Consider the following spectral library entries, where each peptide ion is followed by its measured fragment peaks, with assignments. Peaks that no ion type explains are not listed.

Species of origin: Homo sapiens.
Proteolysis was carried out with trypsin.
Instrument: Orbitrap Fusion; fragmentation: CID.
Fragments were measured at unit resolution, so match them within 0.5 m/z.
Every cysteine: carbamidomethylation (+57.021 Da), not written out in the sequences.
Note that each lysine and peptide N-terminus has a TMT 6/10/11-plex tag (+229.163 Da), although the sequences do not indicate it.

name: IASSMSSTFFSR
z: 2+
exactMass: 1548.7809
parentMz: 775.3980
Mz: [1207.63, 766.46, 1136.54, 588.35, 343.27, 831.36, 719.48, 315.29, 1049.41, 1208.53, 414.25, 501.43, 1141.49]
rel_int: [100, 87, 39, 33, 27, 27, 25, 23, 23, 20, 18, 18, 17]
ion: ["y11", "parent-H2O++", "y10", "b4", "b1", "y7", "b5", "a1", "y9", "y11 isotope", "b2", "b3", "b9"]
Conf.: 99%

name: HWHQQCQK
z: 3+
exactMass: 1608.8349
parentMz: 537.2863
Mz: [504.16, 664.42, 409.85, 690.39, 376.28, 553.41, 792.44, 618.10, 793.44, 662.35, 665.40, 622.23, 486.41, 818.36]
rel_int: [100, 68, 66, 61, 57, 53, 35, 31, 17, 15, 14, 14, 13, 13]
ion: ["y2", "y3", "b4++", "b3", "y1", "b2", "y4", "b7++", "y4 isotope", "a3", "y3 isotope", "y7++", "y2-H2O", "b4"]
Conf.: 99%

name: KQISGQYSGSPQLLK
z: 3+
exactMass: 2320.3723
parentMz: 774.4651
Mz: [748.18, 827.61, 676.12, 632.65, 489.39, 860.68, 376.34, 917.16, 550.85, 414.54, 602.52, 973.77, 971.66, 1058.68, 768.74, 1494.85, 972.70, 490.41, 730.54, 1495.85, 1059.64, 914.67, 603.47, 1100.71, 1221.78, 713.58, 1407.83, 1263.76, 1222.77, 715.59]
rel_int: [100, 54, 28, 26, 22, 22, 20, 20, 19, 18, 17, 16, 13, 12, 10, 10, 7, 6, 6, 6, 5, 5, 5, 5, 4, 4, 4, 4, 3, 3]
ion: ["b10++", "y5", "b8++", "b7++", "y2", "b12++", "y1", "b13++", "b6++", "y5++", "y3", "b14++", "y7", "y8", "parent-H2O+++", "b10", "b5", "y2 isotope", "y4", "b10 isotope", "y8 isotope", "y6", "y3 isotope", "b6", "y9", "y4-NH3", "b9", "b7", "y9 isotope", "b2"]
Conf.: 99%

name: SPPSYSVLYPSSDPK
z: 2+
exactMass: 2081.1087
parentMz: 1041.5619
Mz: [473.38, 1609.84, 1610.86, 883.74, 1223.67, 859.47, 1224.64, 474.38, 1060.60, 860.49, 1022.60, 947.49, 1135.69, 1023.65, 1061.63, 376.27, 1766.92, 1765.99, 848.40, 948.44, 761.42, 1591.76, 1321.81, 1136.75, 455.25, 1592.78, 588.43, 929.49, 849.34]
rel_int: [100, 55, 55, 31, 27, 27, 18, 17, 14, 9, 9, 7, 6, 6, 6, 6, 4, 4, 3, 3, 3, 3, 3, 3, 2, 2, 2, 2, 1]
ion: ["y2", "b13", "b13 isotope", "y14++", "b9", "y6", "b9 isotope", "y2 isotope", "b8", "y6 isotope", "y7", "b7", "y8", "y7 isotope", "b8 isotope", "y1", "y14 isotope", "y14", "b6", "b7 isotope", "b5", "b13-H2O", "y10", "y8 isotope", "y2-H2O", "b13-H2O isotope", "y3", "b7-H2O", "b6 isotope"]
Conf.: 99%

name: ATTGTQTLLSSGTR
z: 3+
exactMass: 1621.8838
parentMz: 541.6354
Mz: [493.42, 502.43, 620.39, 559.04, 602.44, 636.94, 507.25, 333.19, 420.23, 535.70, 621.36, 445.75, 436.89, 645.95, 523.38, 725.04, 733.29, 508.34, 276.15, 315.16, 421.26]
rel_int: [100, 72, 62, 62, 51, 47, 46, 34, 25, 22, 18, 16, 12, 12, 11, 9, 8, 8, 6, 5, 4]
ion: ["b8-H2O++", "b8++", "y6", "b9++", "b10++", "b11-H2O++", "y5", "y3", "y4", "parent-H2O+++", "y6 isotope", "b7++", "b7-H2O++", "b11++", "y10-H2O++", "b13++", "y7", "y5 isotope", "y2", "y3-H2O", "y4 isotope"]
Conf.: 99%

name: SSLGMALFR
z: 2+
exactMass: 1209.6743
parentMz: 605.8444
Mz: [597.08, 889.53, 776.45, 1036.65, 694.44, 894.51, 890.52, 705.51, 777.43, 1037.61, 305.20, 517.36, 317.20, 489.30, 404.25, 895.51, 376.28, 175.06, 677.43, 695.39, 807.51, 322.26]
rel_int: [100, 100, 91, 45, 43, 37, 36, 36, 34, 27, 24, 23, 20, 20, 19, 18, 17, 16, 12, 11, 11, 10]
ion: ["parent-H2O++", "b7", "b6", "b8", "y6", "y8", "b7 isotope", "b5", "b6 isotope", "b8 isotope", "y2-NH3", "b3", "b1", "a3 or y4-NH3", "b2", "y8 isotope", "a2", "y1", "a5 or y6-NH3", "y6 isotope", "y7", "y2"]
Conf.: 99%